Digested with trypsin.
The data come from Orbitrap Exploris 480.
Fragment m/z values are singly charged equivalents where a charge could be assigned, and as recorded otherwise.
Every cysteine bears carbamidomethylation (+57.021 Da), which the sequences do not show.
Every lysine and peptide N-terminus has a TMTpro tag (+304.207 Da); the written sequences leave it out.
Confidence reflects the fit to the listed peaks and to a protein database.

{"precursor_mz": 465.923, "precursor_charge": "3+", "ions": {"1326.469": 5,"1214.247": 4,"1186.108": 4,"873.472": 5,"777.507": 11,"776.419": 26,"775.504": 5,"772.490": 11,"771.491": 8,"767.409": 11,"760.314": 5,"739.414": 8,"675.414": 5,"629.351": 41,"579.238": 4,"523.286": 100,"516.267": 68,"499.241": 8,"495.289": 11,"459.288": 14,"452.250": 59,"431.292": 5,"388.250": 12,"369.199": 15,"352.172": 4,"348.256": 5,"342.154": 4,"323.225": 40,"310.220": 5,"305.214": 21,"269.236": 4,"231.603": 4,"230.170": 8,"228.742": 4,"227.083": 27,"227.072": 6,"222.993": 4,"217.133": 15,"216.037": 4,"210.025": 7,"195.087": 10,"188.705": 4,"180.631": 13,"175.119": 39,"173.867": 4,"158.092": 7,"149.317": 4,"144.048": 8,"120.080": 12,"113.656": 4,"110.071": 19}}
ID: M[Oxidation]APFIFGHR 99%
Mods: oxidation on M1
Explained intensity: 66%
Cleavages seen: 7 of 8
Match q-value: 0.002
Measured neutral mass: 1394.747 Da
Assigned peaks: imm(H) 110.071 | imm(F) 120.080 | y1-NH3+ 158.092 | y1+ 175.119 | internal-GH 195.087 | intact tag 305.214 | internal-FGH 342.154 | y3-NH3+ 352.172 | y3+ 369.199 | b1+ 452.250 | b2-CH4SO+ 459.288 | a2+ 495.289 | y4-NH3+ 499.241 | y4+ 516.267 | b2+ 523.286 | y5+ 629.351 | a4+ 739.414 | b4+ 767.409 | y6+ 776.419 | y7+ 873.472